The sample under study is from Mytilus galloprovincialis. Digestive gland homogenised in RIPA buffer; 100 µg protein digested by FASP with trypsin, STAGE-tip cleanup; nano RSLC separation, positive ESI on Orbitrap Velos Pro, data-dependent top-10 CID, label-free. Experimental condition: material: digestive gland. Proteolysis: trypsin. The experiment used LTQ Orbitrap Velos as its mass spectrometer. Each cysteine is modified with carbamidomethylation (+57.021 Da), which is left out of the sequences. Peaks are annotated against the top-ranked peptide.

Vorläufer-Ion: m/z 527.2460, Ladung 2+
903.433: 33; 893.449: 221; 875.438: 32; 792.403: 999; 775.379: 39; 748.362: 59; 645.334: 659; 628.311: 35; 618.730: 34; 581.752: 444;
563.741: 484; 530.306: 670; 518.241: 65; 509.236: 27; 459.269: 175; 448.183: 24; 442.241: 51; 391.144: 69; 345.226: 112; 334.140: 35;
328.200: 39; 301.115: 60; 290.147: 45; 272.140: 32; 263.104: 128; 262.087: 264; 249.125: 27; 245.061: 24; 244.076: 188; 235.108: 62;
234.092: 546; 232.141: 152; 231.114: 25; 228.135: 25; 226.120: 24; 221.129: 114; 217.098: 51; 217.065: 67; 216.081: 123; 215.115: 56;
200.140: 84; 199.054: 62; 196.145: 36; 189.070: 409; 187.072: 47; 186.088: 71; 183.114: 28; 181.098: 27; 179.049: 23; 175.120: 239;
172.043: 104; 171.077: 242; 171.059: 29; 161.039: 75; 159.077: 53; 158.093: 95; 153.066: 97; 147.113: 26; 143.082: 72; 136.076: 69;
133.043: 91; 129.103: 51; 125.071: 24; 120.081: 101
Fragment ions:
175.120 → y1 +R
232.141 → y2 +G
345.226 → y3 +L
459.269 → y4 +N
530.306 → y5 +A
645.334 → y6 +D
792.403 → y7 +F
893.449 → y8 +T
262.087 → b2 +CT
158.093 → y1-NH3
215.115 → y2-NH3
328.200 → y3-NH3
442.241 → y4-NH3
628.311 → y6-NH3
775.379 → y7-NH3
875.438 → y8-H2O
244.076 → b2-H2O
391.144 → b3-H2O
133.043 → a1
234.092 → a2
518.241 → p-H2O++
159.077 → internal-DA-CO
186.088 → internal-AN
187.072 → internal-DA
200.140 → internal-NL-CO
221.129 → internal-TF-CO
228.135 → internal-NL
231.114 → internal-TF-H2O
235.108 → internal-FD-CO
249.125 → internal-TF
263.104 → internal-FD
301.115 → internal-DAN
334.140 → internal-FDA
448.183 → internal-FDAN
120.081 → imm. F
Putative peptide: CTFDANLGR
Estimated probability: 0.99
PTMs: only the fixed ones
Calculated monoisotopic mass: 1052.4709 Da
Matched intensity: 67%
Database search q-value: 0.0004
Neutral mass: 1052.477 Da